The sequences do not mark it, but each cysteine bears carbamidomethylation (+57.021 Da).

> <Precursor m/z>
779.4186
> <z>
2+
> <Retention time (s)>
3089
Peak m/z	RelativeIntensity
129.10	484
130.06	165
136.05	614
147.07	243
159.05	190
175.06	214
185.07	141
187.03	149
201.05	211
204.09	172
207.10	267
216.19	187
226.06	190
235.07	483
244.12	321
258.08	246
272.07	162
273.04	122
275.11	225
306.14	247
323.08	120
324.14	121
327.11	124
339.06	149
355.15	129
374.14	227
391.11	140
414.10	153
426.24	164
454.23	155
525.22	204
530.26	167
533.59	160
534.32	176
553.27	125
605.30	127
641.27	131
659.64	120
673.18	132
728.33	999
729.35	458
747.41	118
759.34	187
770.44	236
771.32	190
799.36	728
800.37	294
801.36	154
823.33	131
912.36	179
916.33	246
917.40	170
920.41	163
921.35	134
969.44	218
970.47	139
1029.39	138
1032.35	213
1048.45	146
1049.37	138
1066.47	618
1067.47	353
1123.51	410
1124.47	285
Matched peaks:
728.33	y8
799.36	y9
1066.47	y12
136.05	Y immonium
129.10	y1-H2O
235.07	b2
729.35	y8 M+1
1123.51	y13
1067.47	y12 M+1
800.37	y9 M+1
1124.47	y13 M+1
207.10	a2
306.14	b3
258.08	y3-NH3
147.07	y1
770.44	p-H2O^2
374.14	y4
275.11	y3
969.44	y11
759.34	b8
912.36	y10
204.09	y2
530.26	y6
187.03	y2-NH3
970.47	y11 M+1
Call: AYAEGPGLAPTGVVAGK
P(correct): 0.99
PTMs: none | Molecular formula: C70H112N18O22 | Calculated monoisotopic mass: 1556.8199 Da | Mass error: +1.8 ppm | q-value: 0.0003 | Source protein: Calponin-homology (CH) domain-containing protein (A0A913WYH0) | Residues: 674-690 | Taxon: Exaiptasia diaphana

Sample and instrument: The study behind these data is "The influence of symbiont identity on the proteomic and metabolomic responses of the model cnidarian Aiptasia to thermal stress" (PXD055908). Sample source (organism): Exaiptasia diaphana. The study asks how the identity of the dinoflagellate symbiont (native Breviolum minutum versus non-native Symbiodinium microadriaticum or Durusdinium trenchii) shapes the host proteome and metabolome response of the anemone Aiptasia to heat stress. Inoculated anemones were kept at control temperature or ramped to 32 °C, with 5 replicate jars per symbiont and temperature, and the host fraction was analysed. The proteins underwent trypsin digestion. Recorded with HCD fragmentation (instrument: Orbitrap Fusion Lumos). The fragment scans are low resolution (about ±0.5 m/z).